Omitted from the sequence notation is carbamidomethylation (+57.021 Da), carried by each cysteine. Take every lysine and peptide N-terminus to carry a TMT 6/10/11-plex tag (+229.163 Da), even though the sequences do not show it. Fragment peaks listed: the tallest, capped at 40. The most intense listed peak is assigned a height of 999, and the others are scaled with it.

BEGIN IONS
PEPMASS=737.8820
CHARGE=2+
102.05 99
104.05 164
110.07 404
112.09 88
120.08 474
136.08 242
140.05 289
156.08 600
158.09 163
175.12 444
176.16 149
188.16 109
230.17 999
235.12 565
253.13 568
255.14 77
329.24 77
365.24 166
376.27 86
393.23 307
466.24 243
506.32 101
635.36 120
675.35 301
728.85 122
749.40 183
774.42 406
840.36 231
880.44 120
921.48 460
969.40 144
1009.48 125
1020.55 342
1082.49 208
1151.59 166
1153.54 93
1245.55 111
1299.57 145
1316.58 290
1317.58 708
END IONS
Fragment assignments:
mz,ion
156.08,y1+ +H
253.13,y2+ +P
675.35,b4+
774.42,b5+ +V
921.48,b6+ +F
1020.55,b7+ +V
1151.59,b8+ +M
235.12,y2-H2O+
102.05,imm E
104.05,imm M
110.07,imm H
120.08,imm F
230.17,tag ion
Ranking:
#1 TSQEVFVMAPH [99%]
PTMs: only the fixed ones
Precursor error: +0.4 ppm
Matched intensity: 52%
Backbone bonds with an ion: 7 of 10
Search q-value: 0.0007
Protein match: Vitellogenin (NEMVEDRAFT_v1g205229, A7S177)
Location: 1014-1024
Observed mass: 1473.749 Da
Cleavage: one end was not made by the enzyme

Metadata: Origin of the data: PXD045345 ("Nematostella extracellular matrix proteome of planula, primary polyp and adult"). The biological source of the sample is Nematostella vectensis. Experimental condition: material: decellularized mesoglea (extracellular matrix). Digestion protease: trypsin. These spectra were measured on Q Exactive.